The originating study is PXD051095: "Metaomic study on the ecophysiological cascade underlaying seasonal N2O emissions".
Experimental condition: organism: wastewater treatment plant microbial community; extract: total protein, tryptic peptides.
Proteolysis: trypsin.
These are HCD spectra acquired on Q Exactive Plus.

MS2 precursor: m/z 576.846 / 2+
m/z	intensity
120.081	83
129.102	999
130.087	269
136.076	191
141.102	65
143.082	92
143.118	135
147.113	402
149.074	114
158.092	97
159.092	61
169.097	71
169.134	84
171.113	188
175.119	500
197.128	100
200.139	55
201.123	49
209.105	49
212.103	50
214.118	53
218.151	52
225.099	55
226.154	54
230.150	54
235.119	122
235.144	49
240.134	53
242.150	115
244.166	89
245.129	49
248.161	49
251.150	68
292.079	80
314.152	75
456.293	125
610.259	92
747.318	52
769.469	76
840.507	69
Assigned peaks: [(175.119, "y1 +R"), (456.293, "y4 +PIA"), (769.469, "y7 +GQK"), (840.507, "y8 +A"), (171.113, "b2 +VA"), (242.150, "b3 +A"), (158.092, "y1-17"), (143.118, "a2"), (214.118, "internal AAA")]
First choice: VAAAAGQKPIAR
How sure: very strong, 99%
Monoisotopic mass: 1151.6775 Da; Matched intensity: 27%; Backbone bonds with an ion: 6 of 11; Measured neutral mass: 1151.677 Da; Termini: one end was not made by the enzyme